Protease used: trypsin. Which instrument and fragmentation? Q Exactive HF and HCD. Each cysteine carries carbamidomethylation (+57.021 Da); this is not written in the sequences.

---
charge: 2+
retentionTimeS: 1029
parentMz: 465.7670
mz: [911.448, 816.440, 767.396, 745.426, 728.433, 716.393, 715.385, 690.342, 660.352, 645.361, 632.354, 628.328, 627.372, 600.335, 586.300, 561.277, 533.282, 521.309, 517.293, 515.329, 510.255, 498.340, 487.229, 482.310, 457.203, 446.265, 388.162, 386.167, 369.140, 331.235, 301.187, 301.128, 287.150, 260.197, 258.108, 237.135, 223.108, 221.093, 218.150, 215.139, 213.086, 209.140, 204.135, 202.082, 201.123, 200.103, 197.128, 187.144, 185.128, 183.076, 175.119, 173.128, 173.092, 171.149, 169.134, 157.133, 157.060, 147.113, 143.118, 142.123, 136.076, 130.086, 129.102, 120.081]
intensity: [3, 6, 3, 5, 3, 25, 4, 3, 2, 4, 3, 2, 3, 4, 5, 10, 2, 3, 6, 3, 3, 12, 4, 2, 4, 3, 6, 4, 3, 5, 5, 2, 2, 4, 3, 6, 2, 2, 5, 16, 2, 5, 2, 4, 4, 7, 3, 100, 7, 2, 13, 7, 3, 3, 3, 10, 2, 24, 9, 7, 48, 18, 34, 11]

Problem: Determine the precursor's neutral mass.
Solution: Evaluating 2 × (m/z − 1.00728) gives 929.519 Da.

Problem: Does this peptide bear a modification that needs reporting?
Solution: Nope.

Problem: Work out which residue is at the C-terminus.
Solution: That is lysine (K).

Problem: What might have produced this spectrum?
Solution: TIAQADALK (99%)

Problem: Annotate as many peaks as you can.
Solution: [(129.102, "y1-H2O+"), (130.086, "y1-NH3+"), (147.113, "y1+"), (157.133, "int. IA-CO"), (185.128, "int. IA"), (187.144, "a2+"), (197.128, "b2-H2O+"), (200.103, "int. AQ"), (215.139, "b2+"), (258.108, "int. ADA"), (260.197, "y2+"), (331.235, "y3+"), (386.167, "int. AQAD"), (446.265, "y4+"), (517.293, "y5+"), (628.328, "y6-NH3+"), (645.361, "y6+"), (716.393, "y7+"), (767.396, "b8-NH3+")]

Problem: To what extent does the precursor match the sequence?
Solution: Theory gives m/z 465.7664; the error is then +1.3 ppm.

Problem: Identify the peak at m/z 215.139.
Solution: The ion at m/z 215.139 is b2+, corresponding to the first 2 residues (TI), charge 1+.

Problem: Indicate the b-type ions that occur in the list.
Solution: b2.